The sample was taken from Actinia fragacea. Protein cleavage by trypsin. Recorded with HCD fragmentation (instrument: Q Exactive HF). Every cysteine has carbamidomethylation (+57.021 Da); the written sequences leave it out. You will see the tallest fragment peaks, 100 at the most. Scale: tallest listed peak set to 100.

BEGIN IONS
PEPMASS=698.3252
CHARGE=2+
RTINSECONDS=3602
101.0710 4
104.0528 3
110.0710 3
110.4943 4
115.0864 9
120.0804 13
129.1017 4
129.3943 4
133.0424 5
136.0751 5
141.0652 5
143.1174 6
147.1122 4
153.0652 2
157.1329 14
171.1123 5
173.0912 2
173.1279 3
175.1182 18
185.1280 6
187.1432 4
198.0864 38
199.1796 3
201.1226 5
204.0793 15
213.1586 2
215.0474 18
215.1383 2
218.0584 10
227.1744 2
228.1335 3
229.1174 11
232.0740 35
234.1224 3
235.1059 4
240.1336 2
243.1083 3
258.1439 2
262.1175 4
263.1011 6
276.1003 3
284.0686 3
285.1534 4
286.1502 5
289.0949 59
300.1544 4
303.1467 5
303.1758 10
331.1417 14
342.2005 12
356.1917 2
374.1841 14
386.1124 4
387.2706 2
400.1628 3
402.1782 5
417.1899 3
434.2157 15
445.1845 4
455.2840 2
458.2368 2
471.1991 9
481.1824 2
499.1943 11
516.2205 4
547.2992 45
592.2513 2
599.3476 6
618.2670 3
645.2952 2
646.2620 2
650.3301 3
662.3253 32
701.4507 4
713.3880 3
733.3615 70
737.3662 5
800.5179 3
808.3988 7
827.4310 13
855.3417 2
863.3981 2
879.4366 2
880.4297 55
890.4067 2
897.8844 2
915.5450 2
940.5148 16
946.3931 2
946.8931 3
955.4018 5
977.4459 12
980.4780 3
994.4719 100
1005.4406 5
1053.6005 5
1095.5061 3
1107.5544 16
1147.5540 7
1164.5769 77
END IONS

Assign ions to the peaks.
mz,ion
175.12,y1
303.18,y2
434.22,y3
547.30,y4
662.33,y5
733.36,y6
880.43,y7
994.47,y8
1107.55,y9
1164.58,y10
232.07,b2
289.09,b3
402.18,b4
516.22,b5
286.15,y2-NH3
417.19,y3-NH3
645.30,y5-NH3
863.40,y7-NH3
977.45,y8-NH3
1147.55,y10-NH3
499.19,b5-NH3
646.26,b6-NH3
204.08,a2
374.18,a4
143.12,internal GL-CO
171.11,internal GL
201.12,internal DL-CO
218.06,internal CG
228.13,internal LN
229.12,internal DL
234.12,internal NF-CO
262.12,internal NF
285.15,internal GLN
300.15,internal ADL
331.14,internal CGL
445.18,internal CGLN
101.07,imm(Q)
104.05,imm(M)
120.08,imm(F)
133.04,imm(C(cam))

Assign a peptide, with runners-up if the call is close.
ACGLNFADLMQR [high, 99%]

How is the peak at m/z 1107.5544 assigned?
What appears at m/z 1107.5544 is y9, namely the last 9 residues (LNFADLMQR), charge 1+.